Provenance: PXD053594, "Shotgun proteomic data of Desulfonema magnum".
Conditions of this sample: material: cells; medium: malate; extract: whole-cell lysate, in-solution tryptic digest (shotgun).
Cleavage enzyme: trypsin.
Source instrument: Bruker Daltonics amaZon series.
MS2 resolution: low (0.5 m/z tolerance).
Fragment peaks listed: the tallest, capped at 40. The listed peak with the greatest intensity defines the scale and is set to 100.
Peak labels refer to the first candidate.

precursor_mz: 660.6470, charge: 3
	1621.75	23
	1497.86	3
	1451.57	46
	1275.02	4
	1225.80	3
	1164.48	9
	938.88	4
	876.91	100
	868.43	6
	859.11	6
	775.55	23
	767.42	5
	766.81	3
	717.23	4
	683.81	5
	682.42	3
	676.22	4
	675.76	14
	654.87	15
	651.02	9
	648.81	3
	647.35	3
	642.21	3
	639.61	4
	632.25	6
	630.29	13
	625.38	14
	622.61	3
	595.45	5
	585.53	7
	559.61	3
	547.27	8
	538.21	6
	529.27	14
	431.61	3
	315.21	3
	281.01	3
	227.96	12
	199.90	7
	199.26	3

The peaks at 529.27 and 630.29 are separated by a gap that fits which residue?
A gap of 101.02 fits threonine (T), residue mass 101.05.

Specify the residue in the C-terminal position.
That is lysine (K).

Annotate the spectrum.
[(547.27, "y10²⁺"), (1164.48, "y11"), (647.35, "y12²⁺"), (675.76, "y13²⁺"), (1451.57, "y14"), (775.55, "y15²⁺"), (1621.75, "y16"), (876.91, "y17²⁺"), (622.61, "y18³⁺"), (227.96, "b2"), (529.27, "b5"), (630.29, "b6"), (538.21, "y10-H2O²⁺"), (766.81, "y15-H2O²⁺"), (654.87, "prec-H2O³⁺")]

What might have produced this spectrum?
NIMAVTGEAPGFGDHHQAK
Confidence: secure, 99%

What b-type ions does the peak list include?
b2, b5 and b6.

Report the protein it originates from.
Methylenetetrahydrofolate reductase (dnm_033720, A0A975BLJ6), residues 99 to 117.

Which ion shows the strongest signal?
m/z 876.91 is y17²⁺: the last 17 residues (MAVTGEAPGFGDHHQAK), charge 2+.

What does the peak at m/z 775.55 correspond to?
You are looking at y15²⁺ at m/z 775.55, which corresponds to the last 15 residues (VTGEAPGFGDHHQAK), charge 2+.